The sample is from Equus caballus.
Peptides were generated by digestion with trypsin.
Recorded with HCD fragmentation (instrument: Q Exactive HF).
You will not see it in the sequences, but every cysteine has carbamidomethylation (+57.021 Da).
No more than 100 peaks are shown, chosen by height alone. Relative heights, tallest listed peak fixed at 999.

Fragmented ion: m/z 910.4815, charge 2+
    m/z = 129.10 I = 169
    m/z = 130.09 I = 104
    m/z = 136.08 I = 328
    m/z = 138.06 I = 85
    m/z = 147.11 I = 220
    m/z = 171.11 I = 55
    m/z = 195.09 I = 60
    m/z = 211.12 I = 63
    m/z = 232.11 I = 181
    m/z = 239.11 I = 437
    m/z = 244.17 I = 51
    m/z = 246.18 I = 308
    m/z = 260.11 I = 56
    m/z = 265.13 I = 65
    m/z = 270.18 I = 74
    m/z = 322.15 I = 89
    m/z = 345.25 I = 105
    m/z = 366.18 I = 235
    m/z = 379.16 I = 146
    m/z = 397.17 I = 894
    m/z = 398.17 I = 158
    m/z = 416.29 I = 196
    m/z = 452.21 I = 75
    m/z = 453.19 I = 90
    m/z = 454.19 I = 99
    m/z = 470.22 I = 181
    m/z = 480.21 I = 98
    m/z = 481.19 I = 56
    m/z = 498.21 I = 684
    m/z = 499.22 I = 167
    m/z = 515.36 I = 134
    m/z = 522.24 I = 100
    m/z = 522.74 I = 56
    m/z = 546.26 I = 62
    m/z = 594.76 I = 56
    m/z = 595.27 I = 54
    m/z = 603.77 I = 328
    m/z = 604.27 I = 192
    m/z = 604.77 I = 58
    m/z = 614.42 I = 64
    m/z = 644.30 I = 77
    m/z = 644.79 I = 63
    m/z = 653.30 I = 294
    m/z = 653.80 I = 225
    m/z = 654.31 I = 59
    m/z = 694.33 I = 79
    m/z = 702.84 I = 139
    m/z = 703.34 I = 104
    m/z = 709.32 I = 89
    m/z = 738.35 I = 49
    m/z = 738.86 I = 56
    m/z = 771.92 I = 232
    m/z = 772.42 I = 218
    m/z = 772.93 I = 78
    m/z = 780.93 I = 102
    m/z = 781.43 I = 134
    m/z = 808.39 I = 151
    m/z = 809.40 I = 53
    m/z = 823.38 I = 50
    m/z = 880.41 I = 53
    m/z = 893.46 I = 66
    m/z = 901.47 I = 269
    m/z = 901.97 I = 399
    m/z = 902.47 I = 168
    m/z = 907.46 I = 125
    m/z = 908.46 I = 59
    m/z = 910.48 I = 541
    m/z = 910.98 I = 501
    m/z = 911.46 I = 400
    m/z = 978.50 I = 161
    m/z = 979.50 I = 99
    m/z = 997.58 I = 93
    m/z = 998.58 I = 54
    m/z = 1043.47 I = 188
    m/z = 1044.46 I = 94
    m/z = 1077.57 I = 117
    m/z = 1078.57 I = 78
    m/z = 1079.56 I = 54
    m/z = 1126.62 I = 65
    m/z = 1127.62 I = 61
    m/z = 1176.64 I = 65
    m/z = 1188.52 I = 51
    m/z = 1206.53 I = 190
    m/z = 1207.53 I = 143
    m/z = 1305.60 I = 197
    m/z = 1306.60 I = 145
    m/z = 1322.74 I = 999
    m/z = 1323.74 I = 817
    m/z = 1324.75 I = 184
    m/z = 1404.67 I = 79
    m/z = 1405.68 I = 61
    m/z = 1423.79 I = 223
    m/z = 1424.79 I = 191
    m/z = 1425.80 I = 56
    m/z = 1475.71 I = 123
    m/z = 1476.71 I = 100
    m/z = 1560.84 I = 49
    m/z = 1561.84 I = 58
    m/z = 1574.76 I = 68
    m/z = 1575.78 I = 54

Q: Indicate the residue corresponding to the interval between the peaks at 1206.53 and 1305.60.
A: The gap is 99.07, which matches valine (V), residue mass 99.07.

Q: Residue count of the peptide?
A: The peptide has 16 residues.

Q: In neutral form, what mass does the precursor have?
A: First m/z − 1.00728, then × 2: 1818.948 Da.

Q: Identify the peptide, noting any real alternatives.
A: CVHTPVEGYYVVAVVK
Estimated confidence: almost certain, 99%

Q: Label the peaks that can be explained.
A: 1322.74 y12, 397.17 b3, 1323.74 y12 13C, 498.21 b4, 910.48 p(2+), 910.98 p(2+) 13C, 239.11 int(HT), 901.97 p-17(2+), 603.77 b10(2+), 136.08 immonium Y, 246.18 y2, 653.30 b11(2+), 901.47 p-18(2+), 771.92 y14-18(2+), 653.80 b11(2+) 13C, 1423.79 y13, 147.11 y1, 772.42 y14-18(2+) 13C, 1305.60 b11, 416.29 y4, 604.27 b10(2+) 13C, 1424.79 y13 13C, 1206.53 b10, 1043.47 b9, 1324.75 y12 13C2, 470.22 a4, 232.11 a2, 129.10 y1-18, 902.47 p-17(2+) 13C, 499.22 b4 13C, 398.17 b3 13C, 379.16 b3-18, 1306.60 b11 13C, 1207.53 b10 13C, 702.84 b12(2+), 781.43 y14(2+) 13C, 515.36 y5, 1475.71 b13, 345.25 y3, 130.09 y1-17, 703.34 b12(2+) 13C, 780.93 y14(2+), 522.24 b9(2+), 1476.71 b13 13C, 480.21 b4-18, 1044.46 b9 13C, 997.58 y9, 709.32 int(PVEGYY), 1404.67 b12, 694.33 b6, 772.93 y14-18(2+) 13C2, 644.30 b11-18(2+), 270.18 int(VVA), 1574.76 b14, 1126.62 y10, 614.42 y6, 211.12 int(HT-28), 546.26 int(PVEGY), 1127.62 y10 13C, 1405.68 b12 13C, 654.31 b11(2+) 13C2, 604.77 b10(2+) 13C2, 1561.84 y14 13C, 1425.80 y13 13C2, 738.86 b13(2+) 13C, 594.76 b10-18(2+), 522.74 b9(2+) 13C, 260.11 b2, 171.11 int(VA), 1575.78 b14 13C, 998.58 y9 13C, 595.27 b10-18(2+) 13C, 1188.52 b10-18, 823.38 b7, 1560.84 y14, 738.35 b13(2+)

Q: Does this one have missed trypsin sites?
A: No, none.

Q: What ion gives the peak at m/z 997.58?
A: The peak at m/z 997.58 belongs to y9, i.e. the last 9 residues (GYYVVAVVK), charge 1+.

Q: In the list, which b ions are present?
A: b2, b3, b4, b6, b7, b9, b10, b11, b12, b13 and b14.

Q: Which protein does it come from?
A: Transferrin (TF, F6PKE1), residues 394 to 409.